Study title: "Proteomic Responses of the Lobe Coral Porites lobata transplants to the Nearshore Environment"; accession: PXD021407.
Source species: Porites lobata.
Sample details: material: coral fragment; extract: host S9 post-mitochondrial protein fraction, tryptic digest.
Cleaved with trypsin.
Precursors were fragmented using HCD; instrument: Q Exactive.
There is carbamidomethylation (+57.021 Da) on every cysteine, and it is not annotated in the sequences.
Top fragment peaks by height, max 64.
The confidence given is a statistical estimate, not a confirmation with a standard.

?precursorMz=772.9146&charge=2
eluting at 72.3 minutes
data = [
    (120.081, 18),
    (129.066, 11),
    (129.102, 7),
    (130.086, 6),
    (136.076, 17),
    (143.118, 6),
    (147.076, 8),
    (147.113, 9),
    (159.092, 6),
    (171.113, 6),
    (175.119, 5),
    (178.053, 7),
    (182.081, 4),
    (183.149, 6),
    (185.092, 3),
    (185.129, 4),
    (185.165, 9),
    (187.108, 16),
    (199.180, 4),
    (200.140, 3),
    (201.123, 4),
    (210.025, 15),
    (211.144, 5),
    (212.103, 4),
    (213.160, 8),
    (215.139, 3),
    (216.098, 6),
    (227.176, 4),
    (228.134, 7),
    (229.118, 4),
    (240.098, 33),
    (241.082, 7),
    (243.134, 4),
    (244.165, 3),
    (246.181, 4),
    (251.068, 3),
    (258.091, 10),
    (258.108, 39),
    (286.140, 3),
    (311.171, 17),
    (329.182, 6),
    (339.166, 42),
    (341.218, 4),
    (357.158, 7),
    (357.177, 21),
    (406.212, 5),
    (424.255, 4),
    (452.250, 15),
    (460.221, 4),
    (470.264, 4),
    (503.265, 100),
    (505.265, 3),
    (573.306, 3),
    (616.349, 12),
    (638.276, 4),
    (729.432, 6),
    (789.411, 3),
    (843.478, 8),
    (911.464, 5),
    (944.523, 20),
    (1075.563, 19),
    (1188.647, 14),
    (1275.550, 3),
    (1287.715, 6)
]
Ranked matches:
1. EQVLMTNLLPCVK	0.99
Modified residues: only the fixed ones
Formula: C67H117N17O20S2
Monoisotopic mass: 1543.8102 Da
Precursor error: +2.9 ppm
Bond coverage: 11 of 12
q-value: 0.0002
Protein match: Protein phosphatase 2a regulatory subunit a (PLOB_00021610, A0ABN8RLX2)
Location: 334-346
Protein's organism: Porites lobata
Ion assignments: 129.10 = y1-H2O, 130.09 = y1-NH3, 147.11 = y1, 183.15 = LP-CO internal, 185.17 = VL-CO internal, 199.18 = LL-CO internal, 200.14 = QV-CO internal, 211.14 = LP internal, 213.16 = VL internal, 216.10 = TN internal, 227.18 = LL internal, 228.13 = QV internal, 240.10 = b2-H2O, 241.08 = b2-NH3, 246.18 = y2, 258.09 = PC internal, 258.11 = b2, 329.18 = a3, 339.17 = b3-H2O, 341.22 = QVL internal, 357.16 = PCV internal, 357.18 = b3, 406.21 = y3, 452.25 = b4-H2O, 460.22 = LMTN internal, 470.26 = b4, 503.27 = y4, 616.35 = y5, 729.43 = y6, 843.48 = y7, 911.46 = b8-H2O, 944.52 = y8, 1075.56 = y9, 1188.65 = y10, 1287.72 = y11